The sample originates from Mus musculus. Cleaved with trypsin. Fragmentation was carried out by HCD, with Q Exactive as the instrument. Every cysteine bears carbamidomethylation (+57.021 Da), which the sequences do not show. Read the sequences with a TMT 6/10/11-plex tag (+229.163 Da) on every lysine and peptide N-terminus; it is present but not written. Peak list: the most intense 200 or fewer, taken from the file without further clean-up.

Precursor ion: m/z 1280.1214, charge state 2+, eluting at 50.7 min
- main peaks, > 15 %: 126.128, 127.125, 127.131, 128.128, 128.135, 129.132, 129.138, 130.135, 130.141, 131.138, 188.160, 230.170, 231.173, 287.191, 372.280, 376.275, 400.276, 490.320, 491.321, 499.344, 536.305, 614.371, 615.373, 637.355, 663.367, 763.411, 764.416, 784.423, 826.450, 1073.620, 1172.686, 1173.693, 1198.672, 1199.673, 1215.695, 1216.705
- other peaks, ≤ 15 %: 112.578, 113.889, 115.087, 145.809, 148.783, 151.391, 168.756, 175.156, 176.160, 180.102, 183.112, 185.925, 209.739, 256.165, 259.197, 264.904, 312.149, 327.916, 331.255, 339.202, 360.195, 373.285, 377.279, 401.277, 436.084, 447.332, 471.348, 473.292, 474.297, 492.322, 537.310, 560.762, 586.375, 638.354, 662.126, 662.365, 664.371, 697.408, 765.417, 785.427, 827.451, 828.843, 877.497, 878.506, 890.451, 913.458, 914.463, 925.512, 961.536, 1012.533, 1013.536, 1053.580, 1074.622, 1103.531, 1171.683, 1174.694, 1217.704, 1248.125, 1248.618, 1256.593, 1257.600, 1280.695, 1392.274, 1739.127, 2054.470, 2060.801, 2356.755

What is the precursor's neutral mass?
2558.228 Da, found by subtracting 1.00728 from the m/z and multiplying the difference by 2.

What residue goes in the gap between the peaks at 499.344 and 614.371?
The match is aspartate (D): gap 115.027, residue mass 115.027.

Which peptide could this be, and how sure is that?
GLVDM[Oxidation]EVQADEDVEFTCK
Probability correct: 99%

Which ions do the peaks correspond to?
126.128: reporter ion
127.125: reporter ion
127.131: reporter ion
128.128: reporter ion
128.135: reporter ion
129.132: reporter ion
129.138: reporter ion
130.135: reporter ion
130.141: reporter ion
131.138: reporter ion
230.170: whole tag
231.173: whole tag isotope
259.197: a(1)
287.191: b(1)
372.280: a(2)
373.285: a(2) isotope
376.275: y(1)
377.279: y(1) isotope
400.276: b(2)
401.277: b(2) isotope
471.348: a(3)
499.344: b(3)
536.305: y(2)
537.310: y(2) isotope
586.375: a(4)
614.371: b(4)
615.373: b(4) isotope
637.355: y(3)
638.354: y(3) isotope
697.408: b(5)-CH4SO
784.423: y(4)
785.427: y(4) isotope
826.450: b(6)-CH4SO
827.451: b(6)-CH4SO isotope
890.451: b(6)
913.458: y(5)
1012.533: y(6)
1013.536: y(6) isotope
1053.580: b(8)-CH4SO
1248.125: parent-CH4SO++
1248.618: parent-CH4SO++ isotope
1256.593: y(8)
1257.600: y(8) isotope

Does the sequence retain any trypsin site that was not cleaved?
Count: 0.

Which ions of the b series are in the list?
b1, b2, b3, b4 and b6.

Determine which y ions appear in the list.
y1, y2, y3, y4, y5, y6 and y8.

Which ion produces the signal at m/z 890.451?
m/z 890.451 = b(6); the first 6 residues (GLVDME), charge 1+.